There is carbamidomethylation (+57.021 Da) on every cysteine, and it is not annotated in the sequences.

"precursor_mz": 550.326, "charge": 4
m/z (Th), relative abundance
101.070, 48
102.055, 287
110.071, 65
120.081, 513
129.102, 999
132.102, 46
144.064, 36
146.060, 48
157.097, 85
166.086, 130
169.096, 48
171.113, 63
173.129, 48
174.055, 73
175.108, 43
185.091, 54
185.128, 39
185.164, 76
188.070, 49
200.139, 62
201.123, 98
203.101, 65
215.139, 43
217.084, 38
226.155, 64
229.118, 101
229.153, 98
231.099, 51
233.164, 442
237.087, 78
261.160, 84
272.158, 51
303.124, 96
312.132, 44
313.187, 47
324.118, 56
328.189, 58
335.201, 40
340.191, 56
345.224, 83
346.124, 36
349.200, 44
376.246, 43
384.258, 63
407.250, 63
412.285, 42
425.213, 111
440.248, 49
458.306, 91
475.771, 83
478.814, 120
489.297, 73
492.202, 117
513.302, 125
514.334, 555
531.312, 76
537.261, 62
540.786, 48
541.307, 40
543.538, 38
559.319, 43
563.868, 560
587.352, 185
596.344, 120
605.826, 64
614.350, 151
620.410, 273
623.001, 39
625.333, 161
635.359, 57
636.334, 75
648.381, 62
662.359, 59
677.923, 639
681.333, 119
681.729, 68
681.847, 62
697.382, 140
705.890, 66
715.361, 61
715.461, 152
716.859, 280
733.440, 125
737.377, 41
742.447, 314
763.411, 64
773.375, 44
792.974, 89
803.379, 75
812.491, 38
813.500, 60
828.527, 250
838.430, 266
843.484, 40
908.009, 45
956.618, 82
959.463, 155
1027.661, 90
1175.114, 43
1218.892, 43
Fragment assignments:
y1+ +I 132.102
y3+ +GR 345.224
y4+ +I 458.306
y5+ +E 587.352
y7+ +LK 828.527
y8+ +K 956.618
y8++ 478.814
y9+ +A 1027.661
y9++ 514.334
y10++ +V 563.868
y10+++ 376.246
y11++ +L 620.410
y12++ +D 677.923
y13++ +E 742.447
y14++ +T 792.974
y15++ +T 843.484
y16++ +E 908.009
b2+ +GV 157.097
b4+ +KV 384.258
b5+ +E 513.302
b6+ +T 614.350
b9+ +TED 959.463
y13-H2O++ 733.440
b6-H2O+ 596.344
b7-H2O+ 697.382
b7-H2O++ 349.200
a2+ 129.102
internal VA 171.113
internal TT-CO 175.108
internal TT-H2O 185.091
internal AK 200.139
internal VE-CO 201.123
internal TT 203.101
internal VE 229.118
internal ET 231.099
internal DLV 328.189
internal TED 346.124
imm E 102.055
Match: GVKVETTEDLVAKLKEIGRI
Probability correct: 0.99
Competing matches: nothing close
Modified residues: none | Molecular formula: C97H172N26O31 | Theoretical neutral mass: 2197.2682 Da | Intensity explained: 55% | Cleavages seen: 15 of 19 | Organism: Homo sapiens | Neutral mass: 2197.275 Da | Order not shown by the fragments: G1-V2, K3-V4, L14-K15, G18-R19

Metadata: Organism(s): Homo sapiens. These are HCD spectra.